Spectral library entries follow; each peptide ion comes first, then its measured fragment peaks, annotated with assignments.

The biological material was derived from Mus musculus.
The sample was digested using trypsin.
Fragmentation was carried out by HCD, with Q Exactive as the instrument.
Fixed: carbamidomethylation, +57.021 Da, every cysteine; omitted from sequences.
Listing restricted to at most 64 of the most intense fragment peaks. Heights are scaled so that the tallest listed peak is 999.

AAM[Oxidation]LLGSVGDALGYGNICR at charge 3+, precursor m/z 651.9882
136.075 [527] "imm(Y)"
143.117 [52]
147.112 [128]
157.096 [44] "VG internal"
159.091 [67]
175.096 [79]
175.118 [134] "y1+"
177.111 [159]
183.148 [79]
185.128 [46] "AL internal"
187.108 [43] "SV internal"
193.096 [134] "GY-CO internal"
199.107 [102]
200.138 [60]
201.122 [87]
202.107 [60]
209.091 [45]
211.143 [77]
215.138 [152]
216.097 [83]
221.091 [52] "GY internal"
227.102 [99]
229.118 [79]
233.164 [48]
234.144 [45]
243.133 [95]
244.092 [92] "GDA internal"
245.076 [52]
260.197 [77]
261.159 [59]
272.123 [67] "VGD internal"
290.116 [260] "b3+"
293.100 [44]
302.866 [67]
302.887 [117]
311.170 [64]
318.121 [71] "y2-NH3+"
335.149 [80] "y2+"
357.175 [59] "GDAL internal"
360.156 [54]
375.202 [65] "a4+"
403.200 [171] "b4+"
414.661 [48]
416.174 [53]
488.287 [76] "a5+"
516.283 [150] "b5+"
562.274 [102] "y4+"
569.310 [49]
602.269 [64] "y5-NH3+"
619.297 [592] "y5+"
642.322 [46] "b7-H2O+"
660.336 [70] "b7+"
679.793 [52]
687.606 [72]
688.363 [58]
741.392 [58] "b8-H2O+"
782.361 [304] "y6+"
811.437 [120]
820.448 [46]
822.357 [52] "y7-NH3+"
835.428 [101]
839.380 [999] "y7+"
952.464 [170] "y8+"
1062.546 [45]
Chance of being right: 99%

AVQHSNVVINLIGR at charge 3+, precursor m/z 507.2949
110.071 [206] "imm(H)"
115.086 [82]
116.071 [89]
119.049 [84]
120.080 [999]
129.102 [326]
130.065 [114]
130.086 [165]
136.075 [559]
143.117 [163] "a2+"
147.112 [157]
157.133 [89]
158.092 [79] "y1-NH3+"
175.118 [358] "y1+"
183.112 [92]
183.149 [91]
185.092 [86]
185.164 [79]
199.180 [78]
200.139 [181]
201.123 [132]
204.404 [747]
204.416 [591]
210.025 [179]
211.009 [133]
215.114 [95] "y2-NH3+"
227.175 [107]
228.134 [274]
230.059 [319]
232.140 [170] "y2+"
233.164 [359]
237.123 [86]
244.165 [152]
258.054 [114]
288.202 [280]
302.880 [222]
341.218 [126] "INL internal"
345.223 [329] "y3+"
371.156 [166]
416.296 [438]
458.309 [261] "y4+"
468.208 [293]
531.323 [91]
555.324 [95] "y5-NH3+"
566.269 [88]
572.303 [95]
572.350 [717] "y5+"
583.321 [85]
619.294 [115] "b6-H2O+"
628.376 [140]
630.323 [115]
631.270 [80]
637.302 [309] "b6+"
668.413 [83] "y6-NH3+"
685.434 [679] "y6+"
708.375 [139] "a7+"
736.372 [533] "b7+"
756.476 [252]
784.501 [115] "y7+"
792.447 [127]
835.437 [105] "b8+"
843.352 [79]
844.352 [102]
1162.593 [95]
Chance of being right: 99%

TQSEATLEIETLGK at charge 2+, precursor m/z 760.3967
110.071 [129]
119.081 [907]
120.081 [189]
129.102 [403] "y1-H2O+"
130.086 [268] "y1-NH3+"
133.043 [70]
136.075 [237]
147.112 [165] "y1+"
159.091 [157]
173.092 [70] "AT internal"
175.107 [99]
175.119 [137]
178.051 [60]
185.092 [142]
185.165 [99]
186.087 [70]
186.123 [61] "y2-H2O+"
187.144 [110] "TL-CO internal"
195.076 [437]
197.128 [65] "TL-H2O internal"
199.072 [65] "SE-H2O internal"
202.118 [110] "a2+"
204.134 [192] "y2+"
212.103 [156] "b2-H2O+"
213.086 [124] "b2-NH3+"
213.159 [66]
215.139 [132] "TL internal"
217.082 [88] "SE internal"
230.113 [999] "b2+"
232.140 [169]
243.133 [89] "LE internal"
282.107 [97]
288.118 [103] "SEA internal"
299.135 [101] "b3-H2O+"
302.864 [69]
302.885 [255]
317.145 [160] "b3+"
317.218 [154] "y3+"
328.113 [80]
344.182 [123] "TLE internal"
371.155 [82]
389.164 [65] "SEAT internal"
402.197 [66]
413.491 [70]
418.265 [324] "y4+"
428.178 [83] "b4-H2O+"
455.216 [88]
500.198 [59] "b5-NH3+"
529.300 [77] "y5-H2O+"
547.306 [264] "y5+"
613.283 [62]
660.391 [172] "y6+"
686.579 [129]
789.436 [277] "y7+"
878.381 [62]
902.517 [233] "y8+"
944.467 [114]
1003.569 [289] "y9+"
1025.453 [93]
1074.600 [261] "y10+"
1153.534 [61]
1203.645 [59] "y11+"
1290.681 [377] "y12+"
1339.611 [75]
Chance of being right: 99%

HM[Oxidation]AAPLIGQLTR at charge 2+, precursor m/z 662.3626
101.071 [76] "imm(Q)"
102.055 [124]
104.053 [44] "imm(M)"
110.071 [999] "imm(H)"
120.080 [219]
129.102 [313]
130.086 [78]
131.081 [64]
136.050 [80]
136.075 [257]
138.065 [38]
141.065 [36]
145.060 [42]
147.112 [113]
159.076 [167]
159.091 [83]
175.118 [113] "y1+"
183.148 [50]
187.071 [116]
187.107 [43]
191.117 [86]
193.108 [245]
195.076 [37]
199.107 [65]
202.082 [37]
204.076 [194]
206.059 [49]
206.068 [521]
215.138 [49] "LT internal"
219.079 [130] "M[Oxidation]A internal"
221.102 [312] "b2-CH4SO+"
226.118 [64]
240.133 [45] "AAP internal"
244.165 [106]
274.129 [79]
285.100 [283] "b2+"
290.116 [72] "M[Oxidation]AA internal"
292.139 [113] "b3-CH4SO+"
302.873 [83]
302.891 [36]
312.117 [39]
316.113 [110]
338.127 [67] "b3-H2O+"
356.138 [123] "b3+"
363.176 [154] "b4-CH4SO+"
387.154 [37]
399.180 [54] "a4+"
427.174 [217] "b4+"
574.329 [106] "y5+"
621.357 [62]
630.364 [174] "p-CH4SO++"
687.411 [64] "y6+"
752.393 [85]
779.432 [39]
800.495 [35] "y7+"
897.548 [768] "y8+"
935.394 [39]
938.469 [71]
968.585 [231] "y9+"
1009.504 [80]
1039.623 [634] "y10+"
1096.644 [36]
1122.658 [288] "y11-CH4SO+"
1186.655 [83] "y11+"
Chance of being right: 99%